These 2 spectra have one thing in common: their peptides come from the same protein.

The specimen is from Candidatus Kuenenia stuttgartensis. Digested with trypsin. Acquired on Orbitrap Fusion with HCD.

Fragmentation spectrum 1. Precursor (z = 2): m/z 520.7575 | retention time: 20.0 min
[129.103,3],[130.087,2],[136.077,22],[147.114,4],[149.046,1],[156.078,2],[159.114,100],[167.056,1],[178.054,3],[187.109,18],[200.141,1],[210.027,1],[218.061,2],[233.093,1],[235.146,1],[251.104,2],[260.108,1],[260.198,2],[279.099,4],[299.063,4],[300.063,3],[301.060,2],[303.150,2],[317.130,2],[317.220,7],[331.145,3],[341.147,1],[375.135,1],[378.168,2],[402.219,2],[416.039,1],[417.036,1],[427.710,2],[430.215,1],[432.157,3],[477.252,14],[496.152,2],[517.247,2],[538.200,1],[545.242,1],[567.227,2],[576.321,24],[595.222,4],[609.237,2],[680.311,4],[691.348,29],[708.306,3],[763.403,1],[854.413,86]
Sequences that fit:
- SVYDVC(+57.02)GIK (near certain, 99%)
Fragment matches:
a2	159.114
y7	854.413
y6	691.348
y5	576.321
Y immonium	136.077
b2	187.109
y4	477.252
y3	317.220
int. YD	279.099
y1	147.114
y1-H2O	129.103
int. DVC(+57.02)G	432.157
int. C(+57.02)GI	331.145
int. VYD	378.168
int. YD-CO	251.104
int. VC(+57.02)G	317.130
y7++	427.710
y1-NH3	130.087
y2	260.198
int. C(+57.02)G	218.061
int. VC(+57.02)	260.108
int. VC(+57.02)GI	430.215
int. YDVC(+57.02)	538.200
int. DVC(+57.02)	375.135

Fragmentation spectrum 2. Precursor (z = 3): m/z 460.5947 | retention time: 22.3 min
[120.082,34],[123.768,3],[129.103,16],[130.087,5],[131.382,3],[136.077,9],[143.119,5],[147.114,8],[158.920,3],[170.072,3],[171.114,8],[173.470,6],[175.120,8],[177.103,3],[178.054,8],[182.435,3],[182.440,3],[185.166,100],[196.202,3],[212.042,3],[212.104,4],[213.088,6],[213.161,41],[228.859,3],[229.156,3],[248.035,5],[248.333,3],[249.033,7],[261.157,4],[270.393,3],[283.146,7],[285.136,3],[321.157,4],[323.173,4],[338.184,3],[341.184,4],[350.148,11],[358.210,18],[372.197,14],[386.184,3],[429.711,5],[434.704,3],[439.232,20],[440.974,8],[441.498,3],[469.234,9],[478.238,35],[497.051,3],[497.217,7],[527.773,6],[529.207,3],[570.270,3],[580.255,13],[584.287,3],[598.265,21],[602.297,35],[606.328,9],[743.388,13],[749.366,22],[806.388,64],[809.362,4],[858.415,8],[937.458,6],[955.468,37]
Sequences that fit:
- IVLVPDHFTPNK (near certain, 99%)
Fragment matches:
a2	185.166
b2	213.161
y8	955.468
y8++	478.238
F immonium	120.082
int. PDHFT	598.265
y3	358.210
y1-H2O	129.103
y6++	372.197
y6	743.388
int. PDH	350.148
y8-H2O++	469.234
y5	606.328
y7	858.415
y1	147.114
int. PDHF	497.217
y8-H2O	937.458
y9++	527.773
int. PD	213.088
y7++	429.711
y1-NH3	130.087
int. PN	212.104
y2	261.157
y3-NH3	341.184
int. HFT	386.184
int. HF	285.136

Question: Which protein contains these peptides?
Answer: 3-isopropylmalate dehydratase large subunit (leuC, Q1Q122, Kuenenia stuttgartiensis).

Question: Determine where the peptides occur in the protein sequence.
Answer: IVLVPDHFTPNK (67-78), SVYDVCGIK (290-298).

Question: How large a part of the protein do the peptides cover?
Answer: Coverage: 21 of 437 residues, 5%.